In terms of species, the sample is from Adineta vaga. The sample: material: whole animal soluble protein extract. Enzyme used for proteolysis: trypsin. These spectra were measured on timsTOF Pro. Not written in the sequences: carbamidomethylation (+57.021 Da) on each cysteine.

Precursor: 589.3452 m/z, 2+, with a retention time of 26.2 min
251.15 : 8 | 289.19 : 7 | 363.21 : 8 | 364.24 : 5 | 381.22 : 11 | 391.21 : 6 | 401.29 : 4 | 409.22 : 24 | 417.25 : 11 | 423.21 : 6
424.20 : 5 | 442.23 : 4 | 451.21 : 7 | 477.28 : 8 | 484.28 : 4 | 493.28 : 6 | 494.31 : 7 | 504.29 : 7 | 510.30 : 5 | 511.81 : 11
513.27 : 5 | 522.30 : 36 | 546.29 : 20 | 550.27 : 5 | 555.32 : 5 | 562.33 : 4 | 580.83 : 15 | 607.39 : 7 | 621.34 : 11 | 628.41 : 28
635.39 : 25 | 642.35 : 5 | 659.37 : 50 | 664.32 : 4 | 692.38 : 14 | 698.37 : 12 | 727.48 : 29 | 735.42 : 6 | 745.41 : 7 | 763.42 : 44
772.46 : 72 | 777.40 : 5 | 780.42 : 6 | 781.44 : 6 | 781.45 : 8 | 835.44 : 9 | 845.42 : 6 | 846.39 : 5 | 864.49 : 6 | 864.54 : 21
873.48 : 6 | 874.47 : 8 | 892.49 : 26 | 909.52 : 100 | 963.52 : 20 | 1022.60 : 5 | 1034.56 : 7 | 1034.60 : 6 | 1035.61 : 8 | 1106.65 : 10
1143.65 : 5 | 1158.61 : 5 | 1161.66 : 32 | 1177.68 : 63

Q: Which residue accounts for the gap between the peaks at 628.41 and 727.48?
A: The match is valine (V): gap 99.07, residue mass 99.07.

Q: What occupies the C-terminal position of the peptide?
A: Arginine, R.

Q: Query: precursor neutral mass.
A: 1176.676 Da, which is the difference m/z − 1.00728 multiplied by 2.

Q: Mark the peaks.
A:
- 401.29: y3
- 628.41: y5
- 727.48: y6
- 864.54: y7
- 1035.61: y9
- 1106.65: y10
- 451.21: b5
- 550.27: b6
- 664.32: b7
- 777.40: b8
- 423.21: a5
- 580.83: prec-NH3 2+
- 1177.68: prec

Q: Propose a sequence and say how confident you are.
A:
1) AAGNHVNLLIR (near certain)